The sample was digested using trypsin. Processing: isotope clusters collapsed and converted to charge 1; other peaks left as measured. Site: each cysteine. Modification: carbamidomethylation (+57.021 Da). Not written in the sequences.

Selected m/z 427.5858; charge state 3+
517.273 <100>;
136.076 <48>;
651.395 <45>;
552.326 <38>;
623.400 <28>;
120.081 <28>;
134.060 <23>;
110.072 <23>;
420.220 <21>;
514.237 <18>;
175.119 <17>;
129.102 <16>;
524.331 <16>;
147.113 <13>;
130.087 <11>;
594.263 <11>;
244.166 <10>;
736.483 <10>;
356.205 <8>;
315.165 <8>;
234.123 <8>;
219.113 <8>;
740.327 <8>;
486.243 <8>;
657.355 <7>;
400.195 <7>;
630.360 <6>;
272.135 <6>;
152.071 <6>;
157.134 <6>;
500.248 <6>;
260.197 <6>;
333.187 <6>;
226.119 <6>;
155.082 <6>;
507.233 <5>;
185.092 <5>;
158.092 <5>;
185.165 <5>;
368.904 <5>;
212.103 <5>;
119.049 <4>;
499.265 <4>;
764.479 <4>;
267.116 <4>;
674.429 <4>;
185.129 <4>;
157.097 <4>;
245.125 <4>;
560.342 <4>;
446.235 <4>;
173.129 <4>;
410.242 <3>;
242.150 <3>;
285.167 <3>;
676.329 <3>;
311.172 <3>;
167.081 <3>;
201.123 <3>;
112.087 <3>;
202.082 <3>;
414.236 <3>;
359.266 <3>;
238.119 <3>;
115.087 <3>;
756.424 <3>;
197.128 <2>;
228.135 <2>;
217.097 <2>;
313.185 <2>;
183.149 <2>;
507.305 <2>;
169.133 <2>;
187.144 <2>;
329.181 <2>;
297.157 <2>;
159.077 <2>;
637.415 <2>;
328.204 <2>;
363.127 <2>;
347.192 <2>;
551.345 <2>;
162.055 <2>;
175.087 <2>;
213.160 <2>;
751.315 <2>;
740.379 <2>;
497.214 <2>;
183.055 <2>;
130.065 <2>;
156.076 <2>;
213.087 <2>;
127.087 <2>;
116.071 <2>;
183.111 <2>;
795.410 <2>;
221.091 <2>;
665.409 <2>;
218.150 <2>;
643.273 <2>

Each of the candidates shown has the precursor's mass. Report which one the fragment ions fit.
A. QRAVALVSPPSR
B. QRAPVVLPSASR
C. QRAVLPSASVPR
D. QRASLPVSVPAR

B, sequence QRAPVVLPSASR.

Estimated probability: 0.99
Fragment ions:
mz,ion
112.087,imm. R-17
158.092,y1-17
175.119,y1
245.125,y2-17
285.167,b2
333.187,y3
356.205,b3
420.220,y4
499.265,y5-18
500.248,y5-17
517.273,y5
524.331,a5
552.326,b5
623.400,a6
630.360,y6
651.395,b6
736.483,a7
764.479,b7